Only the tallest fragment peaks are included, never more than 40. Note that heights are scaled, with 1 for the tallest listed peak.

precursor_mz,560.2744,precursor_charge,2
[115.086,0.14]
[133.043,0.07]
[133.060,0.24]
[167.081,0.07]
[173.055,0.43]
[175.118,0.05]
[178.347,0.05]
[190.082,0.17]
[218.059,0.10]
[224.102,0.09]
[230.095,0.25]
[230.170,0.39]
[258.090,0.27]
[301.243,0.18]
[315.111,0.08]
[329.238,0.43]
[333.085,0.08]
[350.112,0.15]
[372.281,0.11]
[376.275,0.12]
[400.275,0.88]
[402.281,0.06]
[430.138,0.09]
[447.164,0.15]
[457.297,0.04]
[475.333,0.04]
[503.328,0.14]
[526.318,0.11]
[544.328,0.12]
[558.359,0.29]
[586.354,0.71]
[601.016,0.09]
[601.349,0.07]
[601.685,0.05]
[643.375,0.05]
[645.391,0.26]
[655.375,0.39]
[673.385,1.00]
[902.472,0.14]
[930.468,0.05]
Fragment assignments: 133.043 = imm C(cam) | 133.060 = y1 | 173.055 = y2-NH3 | 190.082 = y2 | 218.059 = internal C(+57.02)G | 230.095 = internal PC(+57.02)-CO | 230.170 = intact tag | 258.090 = internal PC(+57.02) | 301.243 = a1 | 315.111 = internal PC(+57.02)G | 329.238 = b1 | 333.085 = y3-NH3 | 350.112 = y3 | 372.281 = a2 | 400.275 = b2 | 430.138 = y4-NH3 | 447.164 = y4 | 558.359 = a3 | 586.354 = b3 | 645.391 = a4 | 655.375 = b4-H2O | 673.385 = b4 | 902.472 = a6 | 930.468 = b6
Likeliest peptide: (+229.16)-VAWSPC(+57.02)GN
P(correct): 99%
Competing matches: n/a
Mods: a TMT 6/10/11-plex tag on the N-terminus and carbamidomethylation on C6 | Precursor error: -3.5 ppm | Explained intensity: 84% | Bond coverage: 7 of 7 | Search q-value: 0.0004 | Observed mass: 1118.534 Da | Cleavage: one end was not made by the enzyme | Residues whose order the peaks leave open: none

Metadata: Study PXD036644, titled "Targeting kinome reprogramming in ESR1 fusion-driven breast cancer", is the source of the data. Species in the dataset: Homo sapiens and Mus musculus. Proteins were digested with trypsin. Mass spectrometer: LTQ Orbitrap. Fragmentation method: HCD.